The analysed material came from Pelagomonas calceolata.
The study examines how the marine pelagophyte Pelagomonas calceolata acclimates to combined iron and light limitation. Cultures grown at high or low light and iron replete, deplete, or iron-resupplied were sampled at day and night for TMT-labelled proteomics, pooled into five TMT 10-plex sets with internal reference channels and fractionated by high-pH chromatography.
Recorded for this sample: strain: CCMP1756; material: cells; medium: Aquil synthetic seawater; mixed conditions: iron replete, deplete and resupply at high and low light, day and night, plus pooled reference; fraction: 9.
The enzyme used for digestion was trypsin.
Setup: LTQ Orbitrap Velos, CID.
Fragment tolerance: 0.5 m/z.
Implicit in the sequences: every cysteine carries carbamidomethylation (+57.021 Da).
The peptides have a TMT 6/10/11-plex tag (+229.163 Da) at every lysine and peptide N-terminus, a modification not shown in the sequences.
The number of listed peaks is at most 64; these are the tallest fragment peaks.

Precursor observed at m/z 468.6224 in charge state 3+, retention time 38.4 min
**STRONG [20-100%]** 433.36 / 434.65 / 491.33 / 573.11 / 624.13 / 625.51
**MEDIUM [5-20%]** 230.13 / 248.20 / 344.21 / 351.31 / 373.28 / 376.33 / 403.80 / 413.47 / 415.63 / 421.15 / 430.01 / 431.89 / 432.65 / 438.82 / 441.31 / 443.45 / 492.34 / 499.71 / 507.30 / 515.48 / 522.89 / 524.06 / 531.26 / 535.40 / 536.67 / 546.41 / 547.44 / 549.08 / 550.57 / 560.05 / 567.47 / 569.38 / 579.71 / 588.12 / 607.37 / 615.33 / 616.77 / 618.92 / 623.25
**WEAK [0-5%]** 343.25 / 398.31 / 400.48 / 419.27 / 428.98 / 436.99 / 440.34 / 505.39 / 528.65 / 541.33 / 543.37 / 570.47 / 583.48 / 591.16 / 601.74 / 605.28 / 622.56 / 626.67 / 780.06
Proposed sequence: NFPNRLGK
How sure: 99%
PTMs: only the fixed ones | Theoretical neutral mass: 1402.8451 Da | Explained intensity: 19% | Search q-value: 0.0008 | Observed mass: 1402.845 Da | Order taken from the database: P3-R5
Explained peaks:
y1 +K: 376.33
y2 +G: 433.36
y3 +L: 546.41
y7(2+): 531.26
b1 +N: 344.21
b2 +F: 491.33
b5(2+) +PNR: 430.01
b2+i: 492.34
y3+i: 547.44